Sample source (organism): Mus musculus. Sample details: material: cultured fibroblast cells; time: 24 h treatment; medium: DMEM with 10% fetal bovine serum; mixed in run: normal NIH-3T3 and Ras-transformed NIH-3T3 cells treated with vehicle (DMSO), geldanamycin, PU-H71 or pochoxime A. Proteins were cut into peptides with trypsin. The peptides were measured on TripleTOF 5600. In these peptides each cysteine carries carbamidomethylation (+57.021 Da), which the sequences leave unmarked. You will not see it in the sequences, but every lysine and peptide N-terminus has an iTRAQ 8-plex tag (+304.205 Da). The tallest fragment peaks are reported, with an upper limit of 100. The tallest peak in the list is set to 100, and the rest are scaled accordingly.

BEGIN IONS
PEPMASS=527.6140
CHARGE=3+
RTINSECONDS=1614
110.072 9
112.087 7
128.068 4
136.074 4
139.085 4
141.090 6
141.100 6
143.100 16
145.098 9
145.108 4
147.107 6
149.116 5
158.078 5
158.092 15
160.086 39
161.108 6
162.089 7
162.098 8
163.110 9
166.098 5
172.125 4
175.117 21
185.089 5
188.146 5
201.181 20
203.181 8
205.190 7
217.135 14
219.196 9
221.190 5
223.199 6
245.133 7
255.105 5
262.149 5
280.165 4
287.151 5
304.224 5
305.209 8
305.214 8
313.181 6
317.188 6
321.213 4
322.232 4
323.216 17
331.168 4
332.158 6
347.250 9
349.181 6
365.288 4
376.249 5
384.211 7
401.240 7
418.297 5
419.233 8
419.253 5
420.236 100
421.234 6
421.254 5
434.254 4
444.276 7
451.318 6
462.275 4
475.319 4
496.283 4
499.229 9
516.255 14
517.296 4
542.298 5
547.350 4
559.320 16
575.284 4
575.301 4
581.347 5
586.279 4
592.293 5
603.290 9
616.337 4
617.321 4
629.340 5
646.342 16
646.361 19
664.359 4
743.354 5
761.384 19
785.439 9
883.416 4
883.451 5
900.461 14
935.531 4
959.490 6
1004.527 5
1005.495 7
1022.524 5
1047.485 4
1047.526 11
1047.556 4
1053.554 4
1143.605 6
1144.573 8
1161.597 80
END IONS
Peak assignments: 175.117 [y1 +R]; 262.149 [y2 +S]; 349.181 [y3 +S]; 462.275 [y4 +L]; 559.320 [y5 +P]; 280.165 [y5++]; 646.361 [y6 +S]; 761.384 [y7 +D]; 1161.597 [y10 +PFR]; 420.236 [b1 +D]; 517.296 [b2 +P]; 664.359 [b3 +F]; 1022.524 [b6 +RDS]; 158.092 [y1-NH3]; 331.168 [y3-H2O]; 332.158 [y3-NH3]; 542.298 [y5-NH3]; 743.354 [y7-H2O]; 900.461 [y8-NH3]; 1047.526 [y9-NH3]; 1143.605 [y10-H2O]; 1144.573 [y10-NH3]; 646.342 [b3-H2O]; 1004.527 [b6-H2O]; 1005.495 [b6-NH3]; 516.255 [internal PFRD]; 603.290 [internal PFRDS]; 112.087 [immonium R-NH3]; 305.214 [tag ion]
Assignment: DPFRDSPLSSR - 0.99
Mods: only the fixed ones
Theoretical neutral mass: 1579.8261 Da
Explained intensity: 47%
Cleavages seen: 10 of 10
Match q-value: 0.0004
Species: Mus musculus
Precursor neutral mass: 1579.820 Da
Residues the ladder does not order: none